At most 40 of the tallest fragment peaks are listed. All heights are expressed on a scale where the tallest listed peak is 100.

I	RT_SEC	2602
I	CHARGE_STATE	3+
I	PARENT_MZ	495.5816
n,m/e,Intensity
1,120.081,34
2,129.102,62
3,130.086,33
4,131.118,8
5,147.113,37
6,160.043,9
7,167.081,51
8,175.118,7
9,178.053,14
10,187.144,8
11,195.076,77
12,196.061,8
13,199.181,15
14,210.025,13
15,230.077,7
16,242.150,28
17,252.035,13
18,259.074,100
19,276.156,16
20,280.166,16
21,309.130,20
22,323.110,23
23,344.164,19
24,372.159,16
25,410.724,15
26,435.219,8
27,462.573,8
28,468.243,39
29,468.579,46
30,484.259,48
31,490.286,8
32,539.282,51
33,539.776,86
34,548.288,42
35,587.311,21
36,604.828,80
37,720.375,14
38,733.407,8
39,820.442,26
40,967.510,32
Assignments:
m/z 147.113: y1 +K
m/z 276.156: y2 +E
m/z 490.286: y4 +TL
m/z 733.407: y6 +KD
m/z 820.442: y7 +S
m/z 410.724: y7²⁺
m/z 967.510: y8 +F
m/z 484.259: y8²⁺
m/z 548.288: y9²⁺ +Q
m/z 604.828: y10²⁺ +I
m/z 129.102: y1-H2O
m/z 130.086: y1-NH3
m/z 539.282: y9-H2O²⁺
m/z 539.776: y9-NH3²⁺
m/z 259.074: b2-H2O
m/z 372.159: b3-H2O
m/z 242.150: internal-IQ
m/z 120.081: Imm-F
First choice: EM[Oxidation]IQFSKDTLEK (confidence 0.99)
Chemical formula: C64H105N15O23S
Monoisotopic mass: 1483.7228 Da
Error: +0.1 ppm
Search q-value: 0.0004
Species: Mus musculus
Neutral mass: 1483.723 Da

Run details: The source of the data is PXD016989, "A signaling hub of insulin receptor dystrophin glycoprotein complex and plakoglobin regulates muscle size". Sample species: Mus musculus. Conditions of this sample: extract: anion exchange (Resource Q) protein complex fraction, SDS-PAGE lane in-gel digest. Proteins were cut into peptides with trypsin. Note that the data were acquired on Q Exactive with HCD fragmentation.